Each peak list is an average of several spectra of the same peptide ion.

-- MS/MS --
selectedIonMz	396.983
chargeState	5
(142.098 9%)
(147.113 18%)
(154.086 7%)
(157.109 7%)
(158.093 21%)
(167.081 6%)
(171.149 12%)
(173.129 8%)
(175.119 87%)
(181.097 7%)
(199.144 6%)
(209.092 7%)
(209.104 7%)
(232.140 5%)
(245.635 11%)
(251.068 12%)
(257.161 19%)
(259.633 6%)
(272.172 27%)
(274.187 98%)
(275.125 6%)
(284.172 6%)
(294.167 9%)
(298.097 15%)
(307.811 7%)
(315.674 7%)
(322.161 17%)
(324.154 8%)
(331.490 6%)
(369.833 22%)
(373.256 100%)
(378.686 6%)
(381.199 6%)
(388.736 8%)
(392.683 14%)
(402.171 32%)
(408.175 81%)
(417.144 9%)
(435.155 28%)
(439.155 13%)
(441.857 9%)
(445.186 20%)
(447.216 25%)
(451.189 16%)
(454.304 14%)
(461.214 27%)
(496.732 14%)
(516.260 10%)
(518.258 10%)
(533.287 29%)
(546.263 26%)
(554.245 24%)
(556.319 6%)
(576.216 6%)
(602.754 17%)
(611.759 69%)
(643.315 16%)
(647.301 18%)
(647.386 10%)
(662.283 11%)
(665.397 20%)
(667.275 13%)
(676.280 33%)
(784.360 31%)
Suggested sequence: RHSHEHHADDEPC(cam)VVR (0.99)
Modifications: carbamidomethylation on C13
Monoisotopic mass: 1979.8769 Da
Protein match: Glutamate--tRNA ligase (gltX, P04805)
Species: Escherichia coli
Residues the ladder does not order: R1-H2
Interpreted peaks:
y3	373.256
y2	274.187
y1	175.119
b10^3	408.175
b10^2	611.759
b11^2	676.280
b6	784.360
y4	533.287
b7^2	461.214
b9^2	554.245
b9^3	369.833
y1-17	158.093
y2-17	257.161
b5	647.301
b10-18^2	602.754
b11^3	451.189
b8^2	496.732
b6^2	392.683
b11-18^2	667.275
HADD internal	439.155
VV-28 internal	171.149
y4-17	516.260
b4	518.258
b2	294.167
b5^2	324.154
y5^2	315.674
b7^3	307.811
y1-18	157.109
HA internal	209.104
b4^2	259.633
HH internal	275.125
VV internal	199.144
b8^3	331.490
b3	381.199

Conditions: Sample from Escherichia coli. Fragment ions were generated by HCD.